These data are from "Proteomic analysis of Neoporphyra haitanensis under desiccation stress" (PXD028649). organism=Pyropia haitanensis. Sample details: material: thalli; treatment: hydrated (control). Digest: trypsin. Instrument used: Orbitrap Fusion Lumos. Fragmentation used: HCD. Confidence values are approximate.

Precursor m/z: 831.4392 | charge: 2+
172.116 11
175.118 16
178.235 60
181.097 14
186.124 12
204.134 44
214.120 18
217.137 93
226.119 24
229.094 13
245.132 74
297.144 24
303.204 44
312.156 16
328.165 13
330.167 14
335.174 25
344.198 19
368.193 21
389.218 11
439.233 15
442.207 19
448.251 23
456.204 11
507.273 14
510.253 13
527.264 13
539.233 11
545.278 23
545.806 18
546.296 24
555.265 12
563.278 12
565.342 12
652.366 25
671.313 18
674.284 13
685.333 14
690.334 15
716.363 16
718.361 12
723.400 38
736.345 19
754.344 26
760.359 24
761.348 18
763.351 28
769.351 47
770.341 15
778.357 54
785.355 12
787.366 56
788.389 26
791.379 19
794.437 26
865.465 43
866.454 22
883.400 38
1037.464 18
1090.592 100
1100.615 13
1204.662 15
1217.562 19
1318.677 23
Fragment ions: y2 +GK at 204.134, y3 +V at 303.204, y5 +YV at 565.342, y6 +S at 652.366, y7 +A at 723.400, y8 +A at 794.437, y9 +A at 865.465, y11 +PQ at 1090.592, y11++ at 545.806, y13 +NN at 1318.677, b2 +ML at 245.132, b3 +V at 344.198, y2-H2O at 186.124, y8-NH3++ at 389.218, b5-NH3 at 555.265, a2 at 217.137, internal AAA at 214.120, internal PQAA at 368.193, internal PQAAA at 439.233
Possible identities:
1) MLVNNPQAAASYVVGK - 99%
Modifications: none
Elemental formula: C73H120N20O22S
Monoisotopic mass: 1660.8607 Da
Precursor error: +1.9 ppm
Bond coverage: 10 of 15
Protein match: Uncharacterized protein (I4F81_003209, A0ACC3BSD0)
Protein positions: 152-167
Precursor neutral mass: 1660.864 Da